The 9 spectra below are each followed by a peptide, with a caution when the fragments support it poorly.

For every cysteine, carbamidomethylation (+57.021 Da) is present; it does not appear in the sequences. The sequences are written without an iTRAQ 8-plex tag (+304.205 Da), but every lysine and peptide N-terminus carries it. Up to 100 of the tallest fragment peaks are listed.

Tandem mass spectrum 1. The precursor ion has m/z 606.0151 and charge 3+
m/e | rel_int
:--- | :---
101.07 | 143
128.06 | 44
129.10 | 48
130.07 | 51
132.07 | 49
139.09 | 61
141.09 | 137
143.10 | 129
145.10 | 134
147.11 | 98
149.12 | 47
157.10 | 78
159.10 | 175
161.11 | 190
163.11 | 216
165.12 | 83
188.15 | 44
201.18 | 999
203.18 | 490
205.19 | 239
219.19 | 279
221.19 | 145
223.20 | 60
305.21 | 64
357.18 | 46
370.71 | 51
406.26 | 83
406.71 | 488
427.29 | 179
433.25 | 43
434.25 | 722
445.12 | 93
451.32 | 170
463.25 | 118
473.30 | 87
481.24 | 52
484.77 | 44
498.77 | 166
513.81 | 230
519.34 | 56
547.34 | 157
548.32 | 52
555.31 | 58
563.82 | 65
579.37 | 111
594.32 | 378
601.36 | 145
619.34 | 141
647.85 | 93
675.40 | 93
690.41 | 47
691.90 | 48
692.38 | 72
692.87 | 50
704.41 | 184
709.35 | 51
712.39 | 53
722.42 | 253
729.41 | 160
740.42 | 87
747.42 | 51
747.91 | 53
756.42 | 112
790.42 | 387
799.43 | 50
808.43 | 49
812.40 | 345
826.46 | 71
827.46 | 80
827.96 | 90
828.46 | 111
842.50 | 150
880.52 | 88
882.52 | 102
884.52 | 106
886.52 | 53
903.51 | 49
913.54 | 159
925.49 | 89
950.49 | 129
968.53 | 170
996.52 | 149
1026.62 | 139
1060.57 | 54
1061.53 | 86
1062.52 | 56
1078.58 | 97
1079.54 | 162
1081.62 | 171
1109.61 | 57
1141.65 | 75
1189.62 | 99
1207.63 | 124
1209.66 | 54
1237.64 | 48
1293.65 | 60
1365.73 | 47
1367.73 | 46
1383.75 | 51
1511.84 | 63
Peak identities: none
Proposed peptide: unidentified

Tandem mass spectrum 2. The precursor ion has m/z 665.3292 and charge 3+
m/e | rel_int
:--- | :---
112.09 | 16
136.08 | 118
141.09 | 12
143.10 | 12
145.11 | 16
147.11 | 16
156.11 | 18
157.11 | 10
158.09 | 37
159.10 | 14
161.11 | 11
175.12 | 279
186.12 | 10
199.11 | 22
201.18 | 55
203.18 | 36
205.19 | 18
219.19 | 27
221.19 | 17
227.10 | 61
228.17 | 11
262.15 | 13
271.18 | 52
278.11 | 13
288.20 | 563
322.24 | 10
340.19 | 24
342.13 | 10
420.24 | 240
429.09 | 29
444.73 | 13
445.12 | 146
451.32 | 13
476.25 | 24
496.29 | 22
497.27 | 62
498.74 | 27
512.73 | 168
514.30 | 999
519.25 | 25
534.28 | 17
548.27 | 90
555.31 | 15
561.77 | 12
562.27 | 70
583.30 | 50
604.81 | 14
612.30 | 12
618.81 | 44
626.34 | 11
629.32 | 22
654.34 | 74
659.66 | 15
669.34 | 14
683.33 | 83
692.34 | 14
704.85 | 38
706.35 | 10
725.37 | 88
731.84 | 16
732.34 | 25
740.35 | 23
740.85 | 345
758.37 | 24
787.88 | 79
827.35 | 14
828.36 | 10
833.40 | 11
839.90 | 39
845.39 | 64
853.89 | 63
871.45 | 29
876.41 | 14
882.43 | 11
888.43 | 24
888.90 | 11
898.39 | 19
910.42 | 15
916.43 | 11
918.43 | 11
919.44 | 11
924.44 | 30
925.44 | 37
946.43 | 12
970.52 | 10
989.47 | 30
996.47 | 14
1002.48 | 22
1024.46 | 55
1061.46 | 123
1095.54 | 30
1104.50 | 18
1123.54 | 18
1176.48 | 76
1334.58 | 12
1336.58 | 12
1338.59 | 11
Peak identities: none
Proposed peptide: not identified

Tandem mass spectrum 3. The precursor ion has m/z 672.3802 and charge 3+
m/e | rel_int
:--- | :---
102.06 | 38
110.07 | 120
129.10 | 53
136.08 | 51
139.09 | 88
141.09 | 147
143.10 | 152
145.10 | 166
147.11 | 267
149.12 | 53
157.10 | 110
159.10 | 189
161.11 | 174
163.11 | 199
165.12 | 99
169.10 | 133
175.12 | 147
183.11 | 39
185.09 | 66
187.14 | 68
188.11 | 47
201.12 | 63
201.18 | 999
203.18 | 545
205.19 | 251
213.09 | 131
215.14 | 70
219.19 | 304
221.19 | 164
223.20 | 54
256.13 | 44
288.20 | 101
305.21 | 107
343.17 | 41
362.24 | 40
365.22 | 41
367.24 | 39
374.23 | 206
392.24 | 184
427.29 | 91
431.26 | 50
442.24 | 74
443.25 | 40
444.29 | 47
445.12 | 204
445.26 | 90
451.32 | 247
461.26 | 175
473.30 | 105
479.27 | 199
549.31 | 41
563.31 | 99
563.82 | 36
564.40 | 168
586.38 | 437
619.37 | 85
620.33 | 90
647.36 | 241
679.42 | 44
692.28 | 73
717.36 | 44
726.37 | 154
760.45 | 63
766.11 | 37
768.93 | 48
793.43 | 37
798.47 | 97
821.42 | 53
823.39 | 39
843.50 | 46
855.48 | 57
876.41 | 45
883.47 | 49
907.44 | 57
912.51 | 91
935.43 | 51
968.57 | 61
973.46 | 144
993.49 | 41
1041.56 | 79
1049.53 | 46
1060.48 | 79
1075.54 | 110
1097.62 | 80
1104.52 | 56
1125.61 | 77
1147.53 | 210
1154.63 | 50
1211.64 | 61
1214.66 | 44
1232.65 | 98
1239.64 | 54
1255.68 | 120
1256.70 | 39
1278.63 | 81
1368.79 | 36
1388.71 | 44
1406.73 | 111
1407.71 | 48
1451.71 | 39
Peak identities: 305.21 (whole tag) | 392.24 (b1) | 451.32 (y1) | 461.26 (b2-H2O) | 479.27 (b2) | 564.40 (y2) | 619.37 (a4) | 647.36 (b4) | 679.42 (y3) | 760.45 (b5) | 768.93 (y11^2) | 843.50 (b6-H2O) | 1041.56 (y6) | 1097.62 (a8) | 1125.61 (b8) | 1154.63 (y7) | 1211.64 (a9) | 1239.64 (b9) | 1255.68 (y8) | 1256.70 (y8+i) | 1451.71 (b11)
Proposed peptide: SSPAITLENPDIK with a sodium ion in place of a proton (+21.982 Da); the site is not settled (confidence 90%)
Protein: NADH-cytochrome b5 reductase 3 (Cyb5r3, P20070)

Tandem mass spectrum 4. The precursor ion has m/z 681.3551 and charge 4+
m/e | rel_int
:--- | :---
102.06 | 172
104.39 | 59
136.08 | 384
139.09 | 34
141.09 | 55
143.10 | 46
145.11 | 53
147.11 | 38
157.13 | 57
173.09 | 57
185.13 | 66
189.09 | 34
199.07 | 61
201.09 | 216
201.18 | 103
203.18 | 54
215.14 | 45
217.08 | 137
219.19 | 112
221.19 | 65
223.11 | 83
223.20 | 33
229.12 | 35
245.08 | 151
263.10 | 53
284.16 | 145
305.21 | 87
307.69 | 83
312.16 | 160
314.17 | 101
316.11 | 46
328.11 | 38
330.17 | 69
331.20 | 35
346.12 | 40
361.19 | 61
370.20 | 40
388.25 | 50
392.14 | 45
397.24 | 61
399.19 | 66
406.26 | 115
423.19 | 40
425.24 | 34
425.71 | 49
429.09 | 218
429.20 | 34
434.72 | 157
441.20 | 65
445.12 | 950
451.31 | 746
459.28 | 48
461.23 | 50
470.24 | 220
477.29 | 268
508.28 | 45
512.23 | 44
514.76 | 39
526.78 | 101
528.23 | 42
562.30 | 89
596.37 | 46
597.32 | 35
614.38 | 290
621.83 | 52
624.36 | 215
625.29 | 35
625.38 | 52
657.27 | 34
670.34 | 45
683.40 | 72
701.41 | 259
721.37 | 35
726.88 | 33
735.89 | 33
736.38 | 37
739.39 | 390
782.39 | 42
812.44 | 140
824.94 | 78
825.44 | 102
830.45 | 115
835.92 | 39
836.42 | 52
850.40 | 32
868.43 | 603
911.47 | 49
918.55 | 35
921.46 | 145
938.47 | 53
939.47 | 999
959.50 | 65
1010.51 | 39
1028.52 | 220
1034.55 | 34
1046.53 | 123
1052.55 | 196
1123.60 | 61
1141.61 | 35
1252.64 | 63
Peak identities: none
Proposed peptide: unassigned

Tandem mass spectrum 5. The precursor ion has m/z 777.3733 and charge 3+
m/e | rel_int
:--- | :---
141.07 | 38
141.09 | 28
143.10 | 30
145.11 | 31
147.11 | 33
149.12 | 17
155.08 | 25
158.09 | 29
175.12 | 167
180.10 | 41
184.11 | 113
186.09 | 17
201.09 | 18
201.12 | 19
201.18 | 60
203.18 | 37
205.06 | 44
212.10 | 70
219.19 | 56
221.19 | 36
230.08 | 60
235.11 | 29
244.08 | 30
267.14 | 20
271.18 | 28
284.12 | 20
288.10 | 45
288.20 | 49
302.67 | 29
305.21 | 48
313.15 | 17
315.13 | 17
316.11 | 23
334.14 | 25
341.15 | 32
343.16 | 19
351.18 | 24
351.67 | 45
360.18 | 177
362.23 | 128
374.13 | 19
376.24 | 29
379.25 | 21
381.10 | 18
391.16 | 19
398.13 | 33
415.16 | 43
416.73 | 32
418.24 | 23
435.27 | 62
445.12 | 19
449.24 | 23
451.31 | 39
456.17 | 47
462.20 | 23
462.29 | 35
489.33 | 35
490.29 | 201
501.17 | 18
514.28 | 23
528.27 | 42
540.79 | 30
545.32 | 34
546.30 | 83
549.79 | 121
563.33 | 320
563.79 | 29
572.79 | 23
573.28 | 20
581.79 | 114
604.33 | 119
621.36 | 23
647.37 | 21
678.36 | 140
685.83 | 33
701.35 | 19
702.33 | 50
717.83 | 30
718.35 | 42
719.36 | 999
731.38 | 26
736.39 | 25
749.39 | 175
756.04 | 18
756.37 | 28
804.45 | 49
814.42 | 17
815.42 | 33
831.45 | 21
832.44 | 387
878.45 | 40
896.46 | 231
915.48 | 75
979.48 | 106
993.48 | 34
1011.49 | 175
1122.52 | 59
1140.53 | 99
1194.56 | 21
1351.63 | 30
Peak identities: 141.07 (int(GT(-18.01))) | 155.08 (int(T(-18.01)A)) | 158.09 (y1-NH3) | 175.12 (y1) | 201.09 (int(AE)) | 205.06 (int(M(+15.99)G)) | 212.10 (int(GT(-18.01)A)) | 230.08 (int(ND)) | 271.18 (y2-NH3) | 284.12 (int(T(-18.01)AE)) | 288.10 (int(M(+15.99)GT(-18.01))) | 288.20 (y2) | 305.21 (whole tag) | 315.13 (int(ADQ)) | 316.11 (int(AED)) | 334.14 (int(DFA)) | 341.15 (int(GT(-18.01)AE)) | 343.16 (int(NDL)) | 362.23 (b1) | 391.16 (int(DQF)) | 418.24 (y3-NH3) | 435.27 (y3) | 462.20 (int(FADQ)) | 462.29 (a2) | 490.29 (b2) | 545.32 (y4-H2O) | 546.30 (y4-NH3) | 563.33 (y4) | 604.33 (b3) | 678.36 (y5) | 701.35 (b4-H2O) | 702.33 (b4-NH3) | 719.36 (b4) | 731.38 (y6-H2O) | 749.39 (y6) | 756.04 (parent-CH4SO^3) | 756.37 (parent-CH4SO^3+i) | 804.45 (a5) | 814.42 (b5-H2O) | 815.42 (b5-NH3) | 832.44 (b5) | 878.45 (y7-H2O) | 896.46 (y7) | 915.48 (b6-CH4SO) | 979.48 (b6) | 993.48 (y8-H2O) | 1011.49 (y8) | 1122.52 (y9-H2O) | 1140.53 (y9) | 1351.63 (y12)
Proposed peptide: GQNDLM(+15.99)GT(-18.01)AEDFADQFLR (confidence 80%); alternatively GQNDLM(+15.99)GTAE(-18.01)DFADQFLR (confidence 5%)
Localization is not certain.
Protein: Surfeit locus protein 1 (Surf4, A0A8L2UMZ7)

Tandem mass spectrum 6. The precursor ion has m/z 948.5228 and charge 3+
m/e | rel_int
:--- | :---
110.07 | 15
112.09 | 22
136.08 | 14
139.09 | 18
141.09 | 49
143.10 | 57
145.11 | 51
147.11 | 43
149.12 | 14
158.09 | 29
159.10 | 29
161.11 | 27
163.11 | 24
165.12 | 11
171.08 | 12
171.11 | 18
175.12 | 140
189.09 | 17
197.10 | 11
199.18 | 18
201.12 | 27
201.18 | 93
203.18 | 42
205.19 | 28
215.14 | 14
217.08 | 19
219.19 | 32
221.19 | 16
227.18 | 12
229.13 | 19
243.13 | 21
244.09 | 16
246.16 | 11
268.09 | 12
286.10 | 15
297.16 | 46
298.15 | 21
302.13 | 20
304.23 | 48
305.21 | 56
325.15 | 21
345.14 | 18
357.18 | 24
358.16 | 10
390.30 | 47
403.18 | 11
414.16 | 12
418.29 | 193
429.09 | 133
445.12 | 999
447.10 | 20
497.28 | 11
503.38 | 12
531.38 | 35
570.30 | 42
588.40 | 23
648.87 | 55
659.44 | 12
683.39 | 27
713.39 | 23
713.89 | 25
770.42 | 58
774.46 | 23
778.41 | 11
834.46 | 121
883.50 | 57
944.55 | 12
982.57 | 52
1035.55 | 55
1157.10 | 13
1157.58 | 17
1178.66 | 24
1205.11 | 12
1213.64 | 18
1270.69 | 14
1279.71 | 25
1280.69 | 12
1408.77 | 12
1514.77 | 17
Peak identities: 112.09 (R-NH3 immonium) | 158.09 (y1-NH3) | 175.12 (y1) | 229.13 (y2-NH3) | 244.09 (int(GAD)) | 246.16 (y2) | 302.13 (int(SVD)) | 305.21 (whole tag) | 325.15 (int(IGD(-18.01)G)) | 345.14 (int(GADT)) | 357.18 (int(LGAD)) | 358.16 (int(DLE)) | 390.30 (a1) | 403.18 (int(DTSV)) | 418.29 (b1) | 503.38 (a2) | 531.38 (b2) | 570.30 (y6) | 588.40 (b3) | 648.87 (y13^2) | 659.44 (b4) | 683.39 (y7) | 713.39 (y14^2) | 713.89 (y14^2+i) | 770.42 (y8) | 774.46 (b5) | 834.46 (y16^2) | 883.50 (y9) | 944.55 (b7-H2O) | 982.57 (y10) | 1035.55 (y20^2) | 1157.10 (y23^2) | 1178.66 (y12-NH3) | 1205.11 (y24-NH3^2) | 1213.64 (y24^2) | 1279.71 (y13-NH3) | 1408.77 (y14-NH3)
Proposed peptide: ILGADTSVDLEETGRVLSIGD(-18.01)GIAR (confidence 80%)

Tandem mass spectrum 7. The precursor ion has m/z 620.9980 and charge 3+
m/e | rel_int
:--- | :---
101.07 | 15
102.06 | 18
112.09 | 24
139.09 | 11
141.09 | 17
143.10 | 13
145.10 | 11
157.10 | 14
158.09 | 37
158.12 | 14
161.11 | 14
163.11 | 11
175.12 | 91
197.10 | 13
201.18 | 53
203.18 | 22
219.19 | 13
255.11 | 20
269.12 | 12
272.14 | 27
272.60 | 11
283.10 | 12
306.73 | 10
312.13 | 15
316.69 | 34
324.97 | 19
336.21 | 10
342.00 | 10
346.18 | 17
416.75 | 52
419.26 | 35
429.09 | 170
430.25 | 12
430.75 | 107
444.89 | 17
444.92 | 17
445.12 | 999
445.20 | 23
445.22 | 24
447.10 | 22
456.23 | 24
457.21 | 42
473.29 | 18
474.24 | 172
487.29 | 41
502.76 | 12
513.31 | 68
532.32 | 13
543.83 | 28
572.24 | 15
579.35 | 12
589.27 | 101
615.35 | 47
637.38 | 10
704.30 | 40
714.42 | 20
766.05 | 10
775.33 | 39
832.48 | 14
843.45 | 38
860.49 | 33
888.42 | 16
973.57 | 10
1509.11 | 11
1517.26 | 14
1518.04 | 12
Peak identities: 101.07 (Q immonium) | 102.06 (E immonium) | 112.09 (R-NH3 immonium) | 158.09 (y1-NH3) | 175.12 (y1) | 272.14 (y2-NH3) | 316.69 (b3^2) | 346.18 (y3) | 419.26 (b1) | 430.75 (b5^2) | 456.23 (y4-H2O) | 457.21 (y4-NH3) | 474.24 (y4) | 487.29 (b6^2) | 543.83 (b7^2) | 572.24 (y5-NH3) | 579.35 (b8^2) | 589.27 (y5) | 704.30 (y6) | 714.42 (b4-NH3) | 775.33 (y7) | 832.48 (a5) | 843.45 (b5-NH3) | 860.49 (b5) | 888.42 (y8) | 973.57 (b6)
Proposed peptide: NGRVEIIAN(+0.98)DQGNR (confidence 99%)
Modified residues: deamidation on N9 | Intensity explained: 36% | Protein: Endoplasmic reticulum chaperone BiP (Hspa5, P06761) | Residues the ladder does not order: G2-R3, V4-E5, G12-N13

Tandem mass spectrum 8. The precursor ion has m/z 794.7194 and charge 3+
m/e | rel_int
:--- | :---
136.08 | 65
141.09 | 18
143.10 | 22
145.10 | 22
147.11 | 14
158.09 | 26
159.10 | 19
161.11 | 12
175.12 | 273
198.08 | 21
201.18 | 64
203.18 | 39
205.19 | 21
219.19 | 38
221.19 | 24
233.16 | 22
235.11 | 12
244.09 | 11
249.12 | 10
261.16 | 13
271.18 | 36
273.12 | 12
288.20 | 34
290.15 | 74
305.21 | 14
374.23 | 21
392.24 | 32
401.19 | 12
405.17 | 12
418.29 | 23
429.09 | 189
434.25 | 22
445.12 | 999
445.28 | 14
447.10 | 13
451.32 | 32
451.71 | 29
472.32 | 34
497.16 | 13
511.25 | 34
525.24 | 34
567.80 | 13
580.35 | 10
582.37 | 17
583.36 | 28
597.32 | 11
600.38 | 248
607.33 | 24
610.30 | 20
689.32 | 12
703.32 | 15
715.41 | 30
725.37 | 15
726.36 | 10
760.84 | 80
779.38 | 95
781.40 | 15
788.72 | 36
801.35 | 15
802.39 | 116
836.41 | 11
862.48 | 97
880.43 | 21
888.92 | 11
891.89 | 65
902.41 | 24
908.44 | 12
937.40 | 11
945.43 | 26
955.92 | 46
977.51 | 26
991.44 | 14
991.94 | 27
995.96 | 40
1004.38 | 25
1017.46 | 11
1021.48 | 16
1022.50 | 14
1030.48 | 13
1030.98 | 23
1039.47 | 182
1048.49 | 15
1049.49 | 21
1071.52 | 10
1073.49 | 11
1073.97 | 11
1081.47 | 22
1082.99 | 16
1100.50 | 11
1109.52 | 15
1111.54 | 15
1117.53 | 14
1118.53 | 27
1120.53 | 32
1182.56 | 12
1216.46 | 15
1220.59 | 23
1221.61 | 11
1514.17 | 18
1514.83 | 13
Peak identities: 158.09 (y1-NH3) | 175.12 (y1) | 244.09 (int(GGE)) | 271.18 (y2-NH3) | 273.12 (int(TNG)) | 288.20 (y2) | 305.21 (whole tag) | 392.24 (b1) | 472.32 (y4) | 583.36 (y5-NH3) | 600.38 (y5) | 607.33 (b3) | 715.41 (y6) | 788.72 (parent-H2O^3) | 801.35 (b5) | 862.48 (y7) | 902.41 (b6) | 945.43 (y17^2) | 977.51 (y8) | 995.96 (y18^2) | 1021.48 (a7) | 1022.50 (a7+i) | 1049.49 (b7) | 1220.59 (y11) | 1221.61 (y11+i)
Proposed peptide: STNGDTFLGGEDFDQALLR and a sodium ion in place of a proton (+21.982 Da), position not fixed by the fragments (confidence 90%)
Protein: Stress-70 protein, mitochondrial (Hspa9, P48721)

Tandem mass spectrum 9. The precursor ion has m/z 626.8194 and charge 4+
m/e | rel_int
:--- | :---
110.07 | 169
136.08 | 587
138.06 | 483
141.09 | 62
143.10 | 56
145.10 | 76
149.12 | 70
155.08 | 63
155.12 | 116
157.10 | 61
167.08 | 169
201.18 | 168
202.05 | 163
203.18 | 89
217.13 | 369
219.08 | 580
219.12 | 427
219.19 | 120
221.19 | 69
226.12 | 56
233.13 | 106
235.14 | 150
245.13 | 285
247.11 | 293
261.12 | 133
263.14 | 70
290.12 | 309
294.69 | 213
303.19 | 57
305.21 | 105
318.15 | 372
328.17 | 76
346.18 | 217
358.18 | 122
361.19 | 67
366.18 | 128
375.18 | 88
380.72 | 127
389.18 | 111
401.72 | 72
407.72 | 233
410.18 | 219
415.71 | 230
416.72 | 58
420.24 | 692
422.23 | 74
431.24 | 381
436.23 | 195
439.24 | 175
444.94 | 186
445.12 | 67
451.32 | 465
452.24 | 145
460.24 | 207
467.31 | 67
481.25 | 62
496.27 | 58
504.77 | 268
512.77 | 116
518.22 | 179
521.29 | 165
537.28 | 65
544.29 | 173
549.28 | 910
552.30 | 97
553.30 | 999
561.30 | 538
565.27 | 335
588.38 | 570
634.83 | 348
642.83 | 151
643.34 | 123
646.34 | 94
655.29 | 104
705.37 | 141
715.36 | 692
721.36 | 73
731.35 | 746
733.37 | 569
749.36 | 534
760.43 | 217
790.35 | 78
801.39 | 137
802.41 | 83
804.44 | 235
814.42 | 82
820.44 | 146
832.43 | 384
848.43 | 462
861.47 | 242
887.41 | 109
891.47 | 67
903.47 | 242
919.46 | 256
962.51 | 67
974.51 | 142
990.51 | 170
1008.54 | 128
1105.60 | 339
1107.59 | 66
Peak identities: none
Proposed peptide: none found

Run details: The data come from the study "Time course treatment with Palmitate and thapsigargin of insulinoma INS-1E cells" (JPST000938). This one is from Rattus rattus. Digest: trypsin. Mass spectrometer: LTQ Orbitrap Velos. Fragmentation method: HCD.